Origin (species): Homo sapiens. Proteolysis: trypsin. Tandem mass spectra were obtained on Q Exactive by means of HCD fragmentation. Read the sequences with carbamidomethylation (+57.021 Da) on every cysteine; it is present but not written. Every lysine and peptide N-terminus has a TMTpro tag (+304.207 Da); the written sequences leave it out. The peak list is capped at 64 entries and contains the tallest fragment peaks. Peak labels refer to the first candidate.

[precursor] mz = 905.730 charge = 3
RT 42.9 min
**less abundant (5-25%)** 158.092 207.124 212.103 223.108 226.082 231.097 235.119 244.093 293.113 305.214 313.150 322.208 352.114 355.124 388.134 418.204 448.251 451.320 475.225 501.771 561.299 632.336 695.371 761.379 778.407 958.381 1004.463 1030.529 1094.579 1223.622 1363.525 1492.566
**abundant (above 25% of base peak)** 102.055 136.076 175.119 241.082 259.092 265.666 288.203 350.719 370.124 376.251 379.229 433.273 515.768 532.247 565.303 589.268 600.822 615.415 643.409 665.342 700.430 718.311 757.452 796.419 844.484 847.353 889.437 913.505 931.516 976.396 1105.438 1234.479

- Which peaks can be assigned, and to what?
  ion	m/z
y7	589.268
immonium Y	136.076
b4	643.409
EE-H2O internal	241.082
b2	433.273
EE internal	259.092
y1	175.119
y8	718.311
immonium E	102.055
b8-H2O	913.505
b8	931.516
y9	847.353
b1	376.251
y10	976.396
b6	757.452
y11	1105.438
b5	700.430
y6	532.247
b7	844.484
a4	615.415
y12	1234.479
EEE-H2O internal	370.124
EGG internal	244.093
y13	1363.525
b10	1223.622
YE internal	293.113
EEE internal	388.134
y5	475.225
y14	1492.566
b9	1094.579
EE-CO internal	231.097
intact tag	305.214
y4	418.204
y1-NH3	158.092
EGG-H2O internal	226.082
y10-H2O	958.381

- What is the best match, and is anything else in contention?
  AGPLGGSSYEEEEEEEEGGGGGER
Confidence in the match: 0.99
Also possible: nothing close

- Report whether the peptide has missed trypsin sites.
  No missed sites.

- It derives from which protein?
  Nectin-1 (NECTIN1, Q15223), residues 428 to 451.

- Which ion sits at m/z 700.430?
  m/z 700.430 is assigned as b5, that is, the first 5 residues (AGPLG), charge 1+.

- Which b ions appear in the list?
  b1, b2, b4, b5, b6, b7, b8, b9 and b10.